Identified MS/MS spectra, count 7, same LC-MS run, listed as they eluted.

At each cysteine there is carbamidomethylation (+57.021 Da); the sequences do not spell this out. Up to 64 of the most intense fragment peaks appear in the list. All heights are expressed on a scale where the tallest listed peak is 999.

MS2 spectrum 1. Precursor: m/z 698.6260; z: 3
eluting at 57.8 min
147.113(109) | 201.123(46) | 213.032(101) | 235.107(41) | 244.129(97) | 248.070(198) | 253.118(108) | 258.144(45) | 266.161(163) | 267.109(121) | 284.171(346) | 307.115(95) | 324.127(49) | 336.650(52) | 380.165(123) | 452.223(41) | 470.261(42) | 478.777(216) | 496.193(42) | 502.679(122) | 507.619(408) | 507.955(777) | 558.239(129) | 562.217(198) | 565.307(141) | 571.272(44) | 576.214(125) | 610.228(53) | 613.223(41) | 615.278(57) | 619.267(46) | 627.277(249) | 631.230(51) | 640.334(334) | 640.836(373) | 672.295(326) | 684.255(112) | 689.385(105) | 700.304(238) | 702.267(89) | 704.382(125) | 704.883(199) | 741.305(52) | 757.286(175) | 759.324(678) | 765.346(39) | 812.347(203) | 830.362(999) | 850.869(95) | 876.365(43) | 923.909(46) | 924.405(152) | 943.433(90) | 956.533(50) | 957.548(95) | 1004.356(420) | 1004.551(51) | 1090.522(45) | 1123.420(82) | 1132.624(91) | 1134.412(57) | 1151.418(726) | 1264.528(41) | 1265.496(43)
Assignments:
| m/z | ion |
|---|---|
| 147.113 | y(1) |
| 284.171 | y(2) |
| 615.278 | y(5) |
| 672.295 | y(6) |
| 336.650 | y(6)++ |
| 759.324 | y(7) |
| 380.165 | y(7)++ |
| 830.362 | y(8) |
| 943.433 | y(9) |
| 1090.522 | y(10) |
| 923.909 | y(17)++ |
| 248.070 | b(2) |
| 1004.356 | b(9) |
| 502.679 | b(9)++ |
| 1151.418 | b(10) |
| 576.214 | b(10)++ |
| 266.161 | y(2)-H2O |
| 741.305 | y(7)-H2O |
| 812.347 | y(8)-H2O |
| 1123.420 | a(10) |
Best hit: SCFGGHNEDFIASGSEDHK
Assignment confidence: 99%
Theoretical neutral mass: 2092.8545 Da | Share of listed intensity explained: 47% | Species: Homo sapiens

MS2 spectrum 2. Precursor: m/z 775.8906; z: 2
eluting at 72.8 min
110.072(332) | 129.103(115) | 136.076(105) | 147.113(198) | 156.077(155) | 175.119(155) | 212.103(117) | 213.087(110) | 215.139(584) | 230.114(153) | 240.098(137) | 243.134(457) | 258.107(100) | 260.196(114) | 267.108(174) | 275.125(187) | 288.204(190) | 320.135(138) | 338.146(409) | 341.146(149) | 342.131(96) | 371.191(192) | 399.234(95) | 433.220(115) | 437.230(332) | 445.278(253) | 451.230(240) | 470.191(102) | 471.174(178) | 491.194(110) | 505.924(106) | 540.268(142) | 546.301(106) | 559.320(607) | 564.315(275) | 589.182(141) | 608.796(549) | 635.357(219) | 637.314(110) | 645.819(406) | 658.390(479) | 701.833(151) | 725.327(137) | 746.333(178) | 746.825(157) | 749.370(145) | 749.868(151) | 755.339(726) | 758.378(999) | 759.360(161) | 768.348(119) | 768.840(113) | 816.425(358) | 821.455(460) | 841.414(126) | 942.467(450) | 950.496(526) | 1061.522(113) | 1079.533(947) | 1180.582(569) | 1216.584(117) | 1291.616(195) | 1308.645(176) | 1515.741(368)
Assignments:
| m/z | ion |
|---|---|
| 147.113 | y(1) |
| 260.196 | y(2) |
| 445.278 | y(4) |
| 559.320 | y(5) |
| 658.390 | y(6) |
| 821.455 | y(7) |
| 950.496 | y(8) |
| 1079.533 | y(9) |
| 540.268 | y(9)++ |
| 1180.582 | y(10) |
| 1308.645 | y(11) |
| 243.134 | b(2) |
| 371.191 | b(3) |
| 129.103 | y(1)-H2O |
| 1061.522 | y(9)-H2O |
| 1291.616 | y(11)-NH3 |
| 645.819 | y(11)-H2O++ |
| 215.139 | a(2) |
| 136.076 | Imm-Y |
Best hit: LEQTEEYVNGQLK
Assignment confidence: 99%
Theoretical neutral mass: 1549.7624 Da | Share of listed intensity explained: 41% | Species: Homo sapiens

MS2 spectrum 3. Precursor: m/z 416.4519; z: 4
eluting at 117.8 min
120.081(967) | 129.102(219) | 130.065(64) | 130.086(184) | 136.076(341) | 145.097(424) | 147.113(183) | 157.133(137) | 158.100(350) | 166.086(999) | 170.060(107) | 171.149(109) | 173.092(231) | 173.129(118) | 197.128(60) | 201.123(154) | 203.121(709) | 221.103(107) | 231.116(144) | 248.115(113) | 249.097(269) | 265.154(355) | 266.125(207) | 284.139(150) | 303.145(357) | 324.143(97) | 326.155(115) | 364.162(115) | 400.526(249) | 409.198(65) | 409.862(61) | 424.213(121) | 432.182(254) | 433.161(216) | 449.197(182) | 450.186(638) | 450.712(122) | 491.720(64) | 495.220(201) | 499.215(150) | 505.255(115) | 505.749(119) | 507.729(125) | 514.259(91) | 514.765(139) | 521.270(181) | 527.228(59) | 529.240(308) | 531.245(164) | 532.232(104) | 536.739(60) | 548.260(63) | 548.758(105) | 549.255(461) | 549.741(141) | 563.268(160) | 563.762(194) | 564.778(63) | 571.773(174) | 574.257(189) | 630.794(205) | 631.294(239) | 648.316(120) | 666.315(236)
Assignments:
| m/z | ion |
|---|---|
| 166.086 | y(1) |
| 303.145 | y(2) |
| 432.182 | y(3) |
| 529.240 | y(4) |
| 495.220 | y(7)++ |
| 364.162 | y(8)+++ |
| 574.257 | y(9)++ |
| 630.794 | y(10)++ |
| 666.315 | y(11)++ |
| 231.116 | b(2) |
| 536.739 | y(8)-H2O++ |
| 203.121 | a(2) |
| 120.081 | Imm-F |
| 631.294 | y(10)++ iso1 |
Best hit: MVTALGTHWHPEHF
Assignment confidence: 99%
Theoretical neutral mass: 1661.7773 Da | Share of listed intensity explained: 37% | Species: Homo sapiens

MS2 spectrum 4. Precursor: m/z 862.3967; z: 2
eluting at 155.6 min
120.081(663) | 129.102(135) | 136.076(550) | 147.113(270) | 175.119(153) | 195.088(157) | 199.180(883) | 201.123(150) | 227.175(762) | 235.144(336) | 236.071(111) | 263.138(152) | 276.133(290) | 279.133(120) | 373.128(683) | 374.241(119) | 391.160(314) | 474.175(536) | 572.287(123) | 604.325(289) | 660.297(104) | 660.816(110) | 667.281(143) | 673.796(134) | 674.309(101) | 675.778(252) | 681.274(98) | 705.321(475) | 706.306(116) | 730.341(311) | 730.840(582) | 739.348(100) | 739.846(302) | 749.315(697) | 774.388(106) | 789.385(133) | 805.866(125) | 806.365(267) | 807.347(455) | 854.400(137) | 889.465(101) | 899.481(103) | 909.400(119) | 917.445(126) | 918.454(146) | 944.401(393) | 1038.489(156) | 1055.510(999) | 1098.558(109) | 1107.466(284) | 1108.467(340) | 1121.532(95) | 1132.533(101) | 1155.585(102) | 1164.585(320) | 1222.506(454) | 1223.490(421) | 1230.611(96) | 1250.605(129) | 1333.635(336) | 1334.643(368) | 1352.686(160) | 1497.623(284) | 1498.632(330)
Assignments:
| m/z | ion |
|---|---|
| 236.071 | y(2) |
| 373.128 | y(3) |
| 474.175 | y(4) |
| 807.347 | y(7) |
| 944.401 | y(8) |
| 1107.466 | y(9) |
| 1222.506 | y(10) |
| 675.778 | y(11)++ |
| 1497.623 | y(12) |
| 749.315 | y(12)++ |
| 805.866 | y(13)++ |
| 227.175 | b(2) |
| 374.241 | b(3) |
| 917.445 | b(7) |
| 1250.605 | b(10) |
| 1333.635 | b(11)-H2O |
| 1334.643 | b(11)-NH3 |
| 199.180 | a(2) |
| 195.088 | internal HG |
| 201.123 | internal VT |
| 276.133 | internal FQ |
| 391.160 | internal FQD |
| 120.081 | Imm-F |
| 136.076 | Imm-Y |
| 918.454 | b(7) iso1 |
| 1108.467 | y(9) iso1 |
| 1498.632 | y(12) iso1 |
Best hit: ILFQDYHSFVTHGC
Assignment confidence: 99%
Theoretical neutral mass: 1722.7824 Da | Share of listed intensity explained: 56% | Species: Homo sapiens

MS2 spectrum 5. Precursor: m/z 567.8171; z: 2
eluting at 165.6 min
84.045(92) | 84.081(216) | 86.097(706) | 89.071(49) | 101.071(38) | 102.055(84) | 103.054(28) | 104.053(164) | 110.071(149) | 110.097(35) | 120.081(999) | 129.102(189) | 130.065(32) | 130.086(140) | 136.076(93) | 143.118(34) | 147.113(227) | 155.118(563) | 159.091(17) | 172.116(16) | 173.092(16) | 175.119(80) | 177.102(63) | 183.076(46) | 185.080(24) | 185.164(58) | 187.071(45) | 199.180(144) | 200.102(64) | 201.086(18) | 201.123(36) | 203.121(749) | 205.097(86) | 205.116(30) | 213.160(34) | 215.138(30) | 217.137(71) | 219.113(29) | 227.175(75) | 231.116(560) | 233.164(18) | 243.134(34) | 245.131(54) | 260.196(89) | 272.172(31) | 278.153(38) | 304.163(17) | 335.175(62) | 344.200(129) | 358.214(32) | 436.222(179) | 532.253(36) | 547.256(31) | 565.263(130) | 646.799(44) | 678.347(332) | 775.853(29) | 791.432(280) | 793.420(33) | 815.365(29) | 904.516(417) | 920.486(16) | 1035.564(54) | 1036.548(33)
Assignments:
| m/z | ion |
|---|---|
| 147.113 | y(1) |
| 278.153 | y(2) |
| 335.175 | y(3) |
| 436.222 | y(4) |
| 565.263 | y(5) |
| 678.347 | y(6) |
| 791.432 | y(7) |
| 904.516 | y(8) |
| 1035.564 | y(9) |
| 231.116 | b(2) |
| 344.200 | b(3) |
| 129.102 | y(1)-H2O |
| 130.086 | y(1)-NH3 |
| 547.256 | y(5)-H2O |
| 203.121 | a(2) |
| 199.180 | internal LL-CO |
| 215.138 | internal LE-CO |
| 217.137 | internal ML-CO |
| 227.175 | internal LL |
| 243.134 | internal LE |
| 245.131 | internal ML |
| 358.214 | internal MLL |
| 84.045 | Imm-E-H2O |
| 84.081 | Imm-K-NH3 |
| 86.097 | Imm-L/I |
| 102.055 | Imm-E |
| 104.053 | Imm-M |
Best hit: VMLLLETGMK
Assignment confidence: 99%
Theoretical neutral mass: 1133.6188 Da | Share of listed intensity explained: 63% | Species: Homo sapiens

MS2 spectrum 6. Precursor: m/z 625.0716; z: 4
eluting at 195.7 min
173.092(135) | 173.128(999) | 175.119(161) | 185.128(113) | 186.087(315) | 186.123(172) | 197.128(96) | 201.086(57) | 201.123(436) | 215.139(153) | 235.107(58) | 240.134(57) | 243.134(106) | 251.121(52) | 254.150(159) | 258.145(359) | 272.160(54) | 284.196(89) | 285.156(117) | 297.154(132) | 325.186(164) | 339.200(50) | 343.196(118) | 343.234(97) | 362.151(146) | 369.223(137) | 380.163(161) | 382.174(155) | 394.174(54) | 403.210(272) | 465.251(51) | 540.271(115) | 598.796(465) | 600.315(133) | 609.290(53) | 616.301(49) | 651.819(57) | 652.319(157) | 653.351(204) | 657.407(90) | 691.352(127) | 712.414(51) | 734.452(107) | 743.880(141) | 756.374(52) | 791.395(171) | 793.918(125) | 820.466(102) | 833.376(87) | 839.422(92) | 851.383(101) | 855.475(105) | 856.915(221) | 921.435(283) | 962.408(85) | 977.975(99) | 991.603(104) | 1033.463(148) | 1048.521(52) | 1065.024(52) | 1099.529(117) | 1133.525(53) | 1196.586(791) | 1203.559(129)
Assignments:
| m/z | ion |
|---|---|
| 175.119 | y(1) |
| 403.210 | y(3) |
| 540.271 | y(4) |
| 653.351 | y(5) |
| 839.422 | y(7) |
| 1099.529 | y(9) |
| 1196.586 | y(10) |
| 598.796 | y(10)++ |
| 691.352 | y(12)++ |
| 791.395 | y(14)++ |
| 856.915 | y(15)++ |
| 921.435 | y(16)++ |
| 977.975 | y(17)++ |
| 652.319 | y(17)+++ |
| 201.123 | b(2) |
| 258.145 | b(3) |
| 240.134 | b(3)-H2O |
| 173.128 | a(2) |
| 173.092 | internal TA |
| 185.128 | internal AI |
| 186.123 | internal GK |
| 197.128 | internal IT-H2O |
| 201.086 | internal AE |
| 215.139 | internal IT |
| 235.107 | internal YA |
| 243.134 | internal IE |
| 254.150 | internal GIT-H2O |
| 272.160 | internal GIT |
| 284.196 | internal LGI |
| 343.196 | internal GITA |
Best hit: SLGITAIEMAEGKPPYADIHPMR
Assignment confidence: 99%
Theoretical neutral mass: 2496.2505 Da | Share of listed intensity explained: 65% | Species: Homo sapiens

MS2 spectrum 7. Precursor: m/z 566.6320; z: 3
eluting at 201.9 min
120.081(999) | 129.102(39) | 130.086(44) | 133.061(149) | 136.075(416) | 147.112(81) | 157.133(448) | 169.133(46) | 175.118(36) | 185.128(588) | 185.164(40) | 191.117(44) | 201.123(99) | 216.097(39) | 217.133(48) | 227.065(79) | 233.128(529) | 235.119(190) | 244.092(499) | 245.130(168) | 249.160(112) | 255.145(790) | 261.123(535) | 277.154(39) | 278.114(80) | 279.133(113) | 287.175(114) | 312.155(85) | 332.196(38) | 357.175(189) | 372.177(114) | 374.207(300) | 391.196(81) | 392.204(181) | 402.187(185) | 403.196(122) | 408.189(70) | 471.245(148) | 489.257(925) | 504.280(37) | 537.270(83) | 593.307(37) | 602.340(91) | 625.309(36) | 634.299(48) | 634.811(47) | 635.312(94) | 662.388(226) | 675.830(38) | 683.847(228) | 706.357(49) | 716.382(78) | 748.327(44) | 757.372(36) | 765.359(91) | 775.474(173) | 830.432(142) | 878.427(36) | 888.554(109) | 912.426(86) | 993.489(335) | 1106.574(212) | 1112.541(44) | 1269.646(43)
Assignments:
| m/z | ion |
|---|---|
| 255.145 | y(2) |
| 392.204 | y(3) |
| 489.257 | y(4) |
| 245.130 | y(4)++ |
| 602.340 | y(5) |
| 716.382 | y(6) |
| 830.432 | y(7) |
| 993.489 | y(8) |
| 1106.574 | y(9) |
| 1269.646 | y(10) |
| 683.847 | y(11)++ |
| 185.128 | b(2) |
| 332.196 | b(3) |
| 471.245 | y(4)-H2O |
| 157.133 | a(2) |
| 233.128 | internal PY-CO |
| 235.119 | internal PH |
| 249.160 | internal YL-CO |
| 261.123 | internal PY |
| 277.154 | internal YL |
| 278.114 | internal YN |
| 372.177 | internal PHH |
| 374.207 | internal PYL |
| 391.196 | internal LYN |
| 408.189 | internal FPY |
| 537.270 | internal PYLY |
| 765.359 | internal PYLYNN |
| 120.081 | Imm-F |
| 136.075 | Imm-Y |
Best hit: IAFPYLYNNLPHHV
Assignment confidence: 99%
Theoretical neutral mass: 1696.8726 Da | Share of listed intensity explained: 72% | Species: Homo sapiens

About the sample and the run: Source species: Homo sapiens. Recorded for this sample: material: peripheral blood mononuclear cell nuclear extract; treatment: none (nuclear proteome); extract: nuclear extract, FASP digest; method: label-free, SAX fractionation; fraction: SAX pH 6. Fragmentation technique: HCD.